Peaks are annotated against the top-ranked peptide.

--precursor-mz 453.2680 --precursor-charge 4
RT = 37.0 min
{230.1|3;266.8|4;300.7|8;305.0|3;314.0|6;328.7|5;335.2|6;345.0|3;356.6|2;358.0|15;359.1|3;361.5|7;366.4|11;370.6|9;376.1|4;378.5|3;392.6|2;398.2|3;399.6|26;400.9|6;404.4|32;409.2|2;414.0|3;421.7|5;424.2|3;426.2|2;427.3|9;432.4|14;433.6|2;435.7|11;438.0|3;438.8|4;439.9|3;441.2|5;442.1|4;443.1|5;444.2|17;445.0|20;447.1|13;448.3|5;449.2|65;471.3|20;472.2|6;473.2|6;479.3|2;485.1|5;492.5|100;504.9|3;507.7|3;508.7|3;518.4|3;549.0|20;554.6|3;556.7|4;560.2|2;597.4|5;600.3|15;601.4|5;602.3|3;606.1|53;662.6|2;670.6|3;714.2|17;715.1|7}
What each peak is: 376.1 = y1, 492.5 = y5²⁺, 549.0 = y6²⁺, 366.4 = y6³⁺, 606.1 = y7²⁺, 404.4 = y7³⁺, 358.0 = b1, 471.3 = b2, 600.3 = b3, 714.2 = b4, 472.2 = b2 13C, 601.4 = b3 13C, 715.1 = b4 13C
Match: (+229.16)-QLENIWQHRK(+229.16) (confidence 99%)
PTMs: a TMT 6/10/11-plex tag on the N-terminus and a TMT 6/10/11-plex tag on K10 | Cleavages seen: 6 of 9 | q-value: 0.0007 | Source protein: Triple functional domain protein (Trio, Q0KL02) | Location: 550-559 | Measured neutral mass: 1809.043 Da | Order not fixed by the main ion series: W6-R9

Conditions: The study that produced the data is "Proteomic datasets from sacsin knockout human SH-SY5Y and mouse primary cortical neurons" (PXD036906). The sample material stems from Mus musculus. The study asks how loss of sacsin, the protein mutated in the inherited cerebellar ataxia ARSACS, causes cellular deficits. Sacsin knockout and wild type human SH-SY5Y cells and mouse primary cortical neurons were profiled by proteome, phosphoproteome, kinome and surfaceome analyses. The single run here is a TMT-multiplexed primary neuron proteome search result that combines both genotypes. Digestion was done with trypsin. The fragments were produced by CID. Fragment masses are of low resolution, good to about 0.5 m/z.